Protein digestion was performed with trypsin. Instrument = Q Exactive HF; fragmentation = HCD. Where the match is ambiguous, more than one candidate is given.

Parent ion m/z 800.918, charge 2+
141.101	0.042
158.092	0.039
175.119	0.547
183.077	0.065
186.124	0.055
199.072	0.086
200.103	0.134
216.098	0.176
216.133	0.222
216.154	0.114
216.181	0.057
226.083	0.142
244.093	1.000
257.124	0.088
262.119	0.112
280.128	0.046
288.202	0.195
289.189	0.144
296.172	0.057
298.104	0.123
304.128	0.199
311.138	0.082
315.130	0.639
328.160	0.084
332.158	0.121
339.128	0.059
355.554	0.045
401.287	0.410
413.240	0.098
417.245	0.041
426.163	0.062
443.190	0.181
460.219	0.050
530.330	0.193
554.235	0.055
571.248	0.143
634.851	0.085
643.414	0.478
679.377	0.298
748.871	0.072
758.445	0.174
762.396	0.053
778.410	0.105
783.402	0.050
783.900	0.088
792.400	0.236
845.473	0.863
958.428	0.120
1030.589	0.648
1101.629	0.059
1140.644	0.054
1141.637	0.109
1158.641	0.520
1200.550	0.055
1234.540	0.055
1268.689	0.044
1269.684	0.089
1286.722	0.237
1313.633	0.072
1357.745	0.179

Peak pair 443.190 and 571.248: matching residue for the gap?
A residue mass of 128.059, that of glutamine (Q), matches the observed gap of 128.058.

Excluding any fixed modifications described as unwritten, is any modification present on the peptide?
Yes, namely carbamidomethylation on K6.

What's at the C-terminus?
Arginine, R.

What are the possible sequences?
NEAQQK(cam)SDLELLR - 90%

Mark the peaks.
158.092 y1-NH3, 175.119 y1, 200.103 internal AQ, 216.098 a2, 226.083 b2-H2O, 244.093 b2, 257.124 internal QQ, 288.202 y2, 298.104 b3-NH3, 315.130 b3, 328.160 internal AQQ, 401.287 y3, 426.163 b4-NH3, 443.190 b4, 530.330 y4, 571.248 b5, 634.851 y10-H2O 2+, 643.414 y5, 679.377 y11 2+, 758.445 y6, 792.400 precursor-NH3 2+, 845.473 y7, 958.428 b8, 1030.589 y8, 1140.644 y9-H2O, 1158.641 y9, 1200.550 b10, 1268.689 y10-H2O, 1269.684 y10-NH3, 1313.633 b11, 1357.745 y11

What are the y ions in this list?
y1, y2, y3, y4, y5, y6, y7, y8, y9 and y11.